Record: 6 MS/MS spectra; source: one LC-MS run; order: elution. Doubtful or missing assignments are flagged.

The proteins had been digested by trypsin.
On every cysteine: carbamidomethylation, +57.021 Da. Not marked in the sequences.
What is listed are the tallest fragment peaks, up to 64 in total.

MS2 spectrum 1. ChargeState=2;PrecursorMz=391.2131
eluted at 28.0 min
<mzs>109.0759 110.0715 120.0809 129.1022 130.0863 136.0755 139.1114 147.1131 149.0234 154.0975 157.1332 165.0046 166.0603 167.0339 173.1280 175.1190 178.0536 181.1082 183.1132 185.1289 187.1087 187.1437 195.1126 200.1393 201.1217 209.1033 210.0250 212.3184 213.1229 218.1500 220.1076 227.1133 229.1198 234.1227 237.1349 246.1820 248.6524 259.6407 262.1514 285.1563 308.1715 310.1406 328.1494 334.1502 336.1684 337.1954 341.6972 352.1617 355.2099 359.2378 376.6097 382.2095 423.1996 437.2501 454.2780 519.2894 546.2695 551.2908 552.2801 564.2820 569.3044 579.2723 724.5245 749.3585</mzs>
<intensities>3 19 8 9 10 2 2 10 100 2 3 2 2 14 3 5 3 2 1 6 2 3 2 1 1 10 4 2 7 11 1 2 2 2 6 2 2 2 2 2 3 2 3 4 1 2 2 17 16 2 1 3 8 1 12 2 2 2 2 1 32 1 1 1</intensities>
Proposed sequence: [+27.9949]-ALDVHAK [fairly confident]
Elemental formula: C34H56N10O11
Peak annotations: [(110.0715, "immonium H"), (129.1022, "y(1)-H2O"), (130.0863, "y(1)-NH3"), (147.1131, "y(1)"), (185.1289, "a(2)"), (195.1126, "b(2)-H2O"), (200.1393, "y(2)-H2O"), (201.1217, "y(2)-NH3"), (213.1229, "b(2)"), (218.1500, "y(2)"), (285.1563, "y(5)(2+)"), (308.1715, "int(VHA)"), (310.1406, "b(3)-H2O"), (328.1494, "b(3)"), (341.6972, "y(6)(2+)"), (352.1617, "int(DVH)"), (355.2099, "y(3)"), (382.2095, "precursor-H2O(2+)"), (423.1996, "int(DVHA)"), (437.2501, "y(4)-NH3"), (454.2780, "y(4)"), (546.2695, "b(5)-H2O"), (551.2908, "y(5)-H2O"), (552.2801, "y(5)-NH3"), (564.2820, "b(5)"), (569.3044, "y(5)")]

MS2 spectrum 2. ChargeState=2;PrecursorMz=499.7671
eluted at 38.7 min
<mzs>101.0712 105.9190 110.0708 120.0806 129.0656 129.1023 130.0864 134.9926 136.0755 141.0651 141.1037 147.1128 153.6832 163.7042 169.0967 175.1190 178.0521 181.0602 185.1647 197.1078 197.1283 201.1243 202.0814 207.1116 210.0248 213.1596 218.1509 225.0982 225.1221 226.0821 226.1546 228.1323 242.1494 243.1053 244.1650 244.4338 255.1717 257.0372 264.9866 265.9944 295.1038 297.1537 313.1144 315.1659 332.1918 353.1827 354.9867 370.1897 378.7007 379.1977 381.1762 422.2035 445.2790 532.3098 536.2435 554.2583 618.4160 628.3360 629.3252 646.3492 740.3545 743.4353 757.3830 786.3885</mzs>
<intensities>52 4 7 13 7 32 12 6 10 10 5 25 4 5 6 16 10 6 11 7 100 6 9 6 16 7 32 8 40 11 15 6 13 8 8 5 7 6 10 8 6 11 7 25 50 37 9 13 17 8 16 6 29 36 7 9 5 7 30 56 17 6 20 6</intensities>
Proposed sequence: QLQD[-18.0106]SLNAK [fairly confident]
Elemental formula: C42H71N13O15
Peak annotations: [(101.0712, "a(1)"), (129.1023, "y(1)-H2O"), (130.0864, "y(1)-NH3"), (147.1128, "y(1)"), (201.1243, "y(2)-NH3"), (218.1509, "y(2)"), (225.1221, "b(2)-NH3"), (226.0821, "int(QD[-18.0106])"), (228.1323, "int(LN)"), (242.1494, "b(2)"), (295.1038, "int(QD[-18.0106]S-H2O)"), (313.1144, "int(QD[-18.0106]S)"), (315.1659, "y(6)(2+)"), (332.1918, "y(3)"), (353.1827, "b(3)-NH3"), (370.1897, "y(7)-H2O(2+)"), (379.1977, "y(7)(2+)"), (445.2790, "y(4)"), (532.3098, "y(5)"), (536.2435, "b(5)-H2O"), (554.2583, "b(5)"), (629.3252, "y(6)"), (740.3545, "y(7)-NH3"), (757.3830, "y(7)")]

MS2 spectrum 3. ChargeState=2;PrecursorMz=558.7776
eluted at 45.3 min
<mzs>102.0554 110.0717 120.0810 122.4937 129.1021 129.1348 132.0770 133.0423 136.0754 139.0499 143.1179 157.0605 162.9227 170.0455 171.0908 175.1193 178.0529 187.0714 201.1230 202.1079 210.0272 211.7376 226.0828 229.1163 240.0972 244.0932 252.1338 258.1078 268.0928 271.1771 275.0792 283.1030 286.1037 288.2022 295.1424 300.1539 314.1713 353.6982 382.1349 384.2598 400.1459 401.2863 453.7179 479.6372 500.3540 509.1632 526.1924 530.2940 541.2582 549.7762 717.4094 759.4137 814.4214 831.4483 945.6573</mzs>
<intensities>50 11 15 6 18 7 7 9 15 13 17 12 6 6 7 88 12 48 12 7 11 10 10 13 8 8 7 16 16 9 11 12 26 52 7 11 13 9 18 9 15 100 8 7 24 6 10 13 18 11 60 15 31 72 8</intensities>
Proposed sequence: [+27.9949]-AGENCGVLLR [fairly confident]
Elemental formula: C45H77N15O16S
Peak annotations: [(102.0554, "immonium E"), (133.0423, "immonium C(cam)"), (139.0499, "b(2)-H2O"), (157.0605, "b(2)"), (175.1193, "y(1)"), (187.0714, "int(GE)"), (226.0828, "int(EN-H2O)"), (244.0932, "int(EN)"), (258.1078, "a(3)"), (268.0928, "b(3)-H2O"), (271.1771, "y(2)-NH3"), (275.0792, "int(NC)"), (286.1037, "b(3)"), (288.2022, "y(2)"), (382.1349, "b(4)-H2O"), (384.2598, "y(3)-NH3"), (400.1459, "b(4)"), (401.2863, "y(3)"), (500.3540, "y(4)"), (549.7762, "precursor-H2O(2+)"), (717.4094, "y(6)"), (814.4214, "y(7)-NH3"), (831.4483, "y(7)")]

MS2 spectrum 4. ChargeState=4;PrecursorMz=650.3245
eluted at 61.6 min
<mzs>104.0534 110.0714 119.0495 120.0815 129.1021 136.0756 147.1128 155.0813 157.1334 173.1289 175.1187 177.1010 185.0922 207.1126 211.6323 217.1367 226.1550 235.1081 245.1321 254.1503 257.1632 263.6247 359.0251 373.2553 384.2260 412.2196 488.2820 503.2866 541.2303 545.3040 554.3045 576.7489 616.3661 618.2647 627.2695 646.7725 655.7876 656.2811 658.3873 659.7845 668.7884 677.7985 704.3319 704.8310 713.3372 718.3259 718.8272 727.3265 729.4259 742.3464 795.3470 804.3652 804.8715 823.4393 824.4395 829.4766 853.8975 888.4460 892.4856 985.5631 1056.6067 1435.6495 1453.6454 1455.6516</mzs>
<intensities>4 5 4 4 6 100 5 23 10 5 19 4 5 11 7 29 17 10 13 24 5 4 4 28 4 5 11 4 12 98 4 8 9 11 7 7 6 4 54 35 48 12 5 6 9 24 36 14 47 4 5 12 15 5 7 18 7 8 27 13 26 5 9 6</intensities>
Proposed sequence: unassigned

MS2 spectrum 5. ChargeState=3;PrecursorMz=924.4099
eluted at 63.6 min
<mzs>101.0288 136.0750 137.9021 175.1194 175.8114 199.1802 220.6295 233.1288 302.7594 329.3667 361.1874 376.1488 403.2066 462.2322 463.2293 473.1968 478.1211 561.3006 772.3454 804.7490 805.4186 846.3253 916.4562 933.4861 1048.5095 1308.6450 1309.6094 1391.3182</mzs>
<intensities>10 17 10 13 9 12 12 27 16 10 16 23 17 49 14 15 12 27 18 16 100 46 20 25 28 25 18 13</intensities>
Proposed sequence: TDANAADLLTSDCDPYDQPFVTGT[+27.9949]R [doubtful]; alternatively TDANAADLLTSDCDPYDQPFVT[+27.9949]GTR [doubtful]
Peak annotations, taking the likeliest candidate: [(136.0750, "immonium Y"), (175.1194, "y(1)"), (361.1874, "y(3)"), (376.1488, "int(DPY)"), (403.2066, "y(7)(2+)"), (462.2322, "y(4)"), (473.1968, "b(5)"), (561.3006, "y(5)"), (772.3454, "b(8)"), (805.4186, "y(7)"), (916.4562, "y(8)-NH3"), (933.4861, "y(8)"), (1048.5095, "y(9)"), (1308.6450, "y(11)")]

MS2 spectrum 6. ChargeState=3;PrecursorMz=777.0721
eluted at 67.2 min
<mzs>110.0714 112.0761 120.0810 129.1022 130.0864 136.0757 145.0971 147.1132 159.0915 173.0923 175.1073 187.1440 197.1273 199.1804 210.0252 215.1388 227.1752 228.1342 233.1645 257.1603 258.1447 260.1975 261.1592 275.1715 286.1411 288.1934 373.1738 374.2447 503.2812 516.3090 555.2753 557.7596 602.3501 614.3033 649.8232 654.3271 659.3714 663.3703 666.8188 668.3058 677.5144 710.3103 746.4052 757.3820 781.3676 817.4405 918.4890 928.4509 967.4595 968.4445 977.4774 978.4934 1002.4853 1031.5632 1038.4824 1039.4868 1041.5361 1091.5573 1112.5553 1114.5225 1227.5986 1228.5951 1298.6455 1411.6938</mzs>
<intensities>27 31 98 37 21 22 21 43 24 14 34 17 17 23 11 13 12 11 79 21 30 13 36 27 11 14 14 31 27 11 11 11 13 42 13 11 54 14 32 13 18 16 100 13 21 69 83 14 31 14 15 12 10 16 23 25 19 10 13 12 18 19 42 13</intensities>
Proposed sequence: none found